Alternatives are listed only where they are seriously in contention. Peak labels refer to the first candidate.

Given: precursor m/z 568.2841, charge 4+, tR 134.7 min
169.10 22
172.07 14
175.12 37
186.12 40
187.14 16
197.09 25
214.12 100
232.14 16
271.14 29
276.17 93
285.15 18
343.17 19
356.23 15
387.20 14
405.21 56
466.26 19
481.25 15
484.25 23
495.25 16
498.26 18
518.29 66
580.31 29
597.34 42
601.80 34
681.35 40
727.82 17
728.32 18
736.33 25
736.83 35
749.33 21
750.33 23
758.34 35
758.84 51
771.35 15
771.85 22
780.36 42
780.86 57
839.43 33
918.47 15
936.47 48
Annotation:
175.12  y1
276.17  y2
285.15  int. LGN
387.20  y3-H2O
405.21  y3
484.25  b5
681.35  b12-H2O++
Suggested sequence: AQLGNETFKSFRWWNETR, probability 90%
Modified residues: none
Explained intensity: 22%
Bonds covered: 4 of 17
Measured neutral mass: 2269.107 Da
Stretches of unproven order: A1-N5, E6-N15

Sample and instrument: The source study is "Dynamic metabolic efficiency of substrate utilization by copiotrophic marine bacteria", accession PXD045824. Species listed for the study: Alteromonas macleodii and Ruegeria pomeroyi DSS-3. Conditions of this sample: strain: DSS-3; material: cells; medium: acetate. Enzyme used for proteolysis: trypsin. Instrument = Orbitrap Fusion.